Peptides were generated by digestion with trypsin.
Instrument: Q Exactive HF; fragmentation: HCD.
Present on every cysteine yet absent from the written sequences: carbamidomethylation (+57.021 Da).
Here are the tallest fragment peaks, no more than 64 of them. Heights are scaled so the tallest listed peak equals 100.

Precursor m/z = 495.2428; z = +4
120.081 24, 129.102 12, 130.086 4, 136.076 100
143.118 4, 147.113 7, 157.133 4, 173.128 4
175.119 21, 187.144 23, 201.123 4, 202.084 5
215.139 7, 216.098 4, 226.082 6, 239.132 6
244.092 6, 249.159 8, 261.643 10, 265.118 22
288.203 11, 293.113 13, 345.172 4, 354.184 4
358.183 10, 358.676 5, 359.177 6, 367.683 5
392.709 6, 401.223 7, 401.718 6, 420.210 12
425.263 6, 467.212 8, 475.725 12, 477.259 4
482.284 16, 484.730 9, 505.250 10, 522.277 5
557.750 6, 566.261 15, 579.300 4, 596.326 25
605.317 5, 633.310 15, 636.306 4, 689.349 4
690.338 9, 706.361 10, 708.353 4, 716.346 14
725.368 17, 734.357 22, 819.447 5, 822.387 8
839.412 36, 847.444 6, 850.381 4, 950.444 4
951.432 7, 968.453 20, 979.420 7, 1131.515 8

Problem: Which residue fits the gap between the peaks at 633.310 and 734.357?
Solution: Delta = 101.047; match: threonine (T) (residue mass 101.048).

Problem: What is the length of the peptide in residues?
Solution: It has 16 residues.

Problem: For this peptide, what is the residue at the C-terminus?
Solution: R, arginine.

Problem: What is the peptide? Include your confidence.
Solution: SNRFQTLYENENGHIR (99%)

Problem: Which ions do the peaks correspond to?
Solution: 120.081 imm(F); 136.076 imm(Y); 175.119 y1; 187.144 TL-CO internal; 202.084 b2; 215.139 TL internal; 216.098 EN-CO internal; 226.082 EN-H2O internal; 244.092 EN internal; 265.118 YE-CO internal; 288.203 y2; 293.113 YE internal; 354.184 y6-H2O 2+; 358.183 b3; 358.676 b6-H2O 2+; 367.683 b6 2+; 420.210 y7 2+; 425.263 y3; 475.725 y8-H2O 2+; 477.259 a4; 482.284 y4; 484.730 y8 2+; 505.250 b4; 557.750 y9-NH3 2+; 566.261 y9 2+; 579.300 y5-NH3; 596.326 y5; 605.317 a5; 633.310 b5; 706.361 a6; 716.346 b6-H2O; 725.368 y6; 734.357 b6; 819.447 a7; 822.387 y7-NH3; 839.412 y7; 847.444 b7; 950.444 y8-H2O; 951.432 y8-NH3; 968.453 y8; 1131.515 y9

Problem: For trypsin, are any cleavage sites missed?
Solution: 1, located after R3.